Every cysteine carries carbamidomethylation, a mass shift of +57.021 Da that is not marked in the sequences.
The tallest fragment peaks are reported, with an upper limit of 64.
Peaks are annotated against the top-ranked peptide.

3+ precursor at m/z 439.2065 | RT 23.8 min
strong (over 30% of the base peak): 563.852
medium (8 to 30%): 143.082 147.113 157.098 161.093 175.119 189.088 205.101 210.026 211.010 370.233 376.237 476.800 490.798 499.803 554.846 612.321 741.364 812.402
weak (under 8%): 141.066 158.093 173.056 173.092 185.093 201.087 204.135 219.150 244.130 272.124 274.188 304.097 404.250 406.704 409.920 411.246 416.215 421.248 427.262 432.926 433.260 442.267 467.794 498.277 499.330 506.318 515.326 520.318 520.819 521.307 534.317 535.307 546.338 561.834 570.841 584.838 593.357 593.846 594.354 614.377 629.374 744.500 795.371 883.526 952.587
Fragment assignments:
ion	m/z
y1	175.12
y7	812.40
a2	205.10
y5	612.32
y6	741.36
y7++	406.70
y4	498.28
y7-NH3	795.37
y3	411.25
y1-NH3	158.09
y2	274.19
ID: TMDGVAENSHVR
Match probability: 99%
Alternative assignments: none in contention
Chemical formula: C52H86N18O20S | Monoisotopic mass: 1314.5986 Da | Precursor error: -0.7 ppm | Share of listed intensity explained: 19% | From protein: Betaine lipid synthase (BTA1, Q6DN05) | Organism: Chlamydomonas reinhardtii | Measured neutral mass: 1314.598 Da

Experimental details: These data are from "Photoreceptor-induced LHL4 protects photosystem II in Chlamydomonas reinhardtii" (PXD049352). The sample derives from Chlamydomonas reinhardtii. Protease for the digest: trypsin. Tandem mass spectra were obtained on Orbitrap Exploris 480.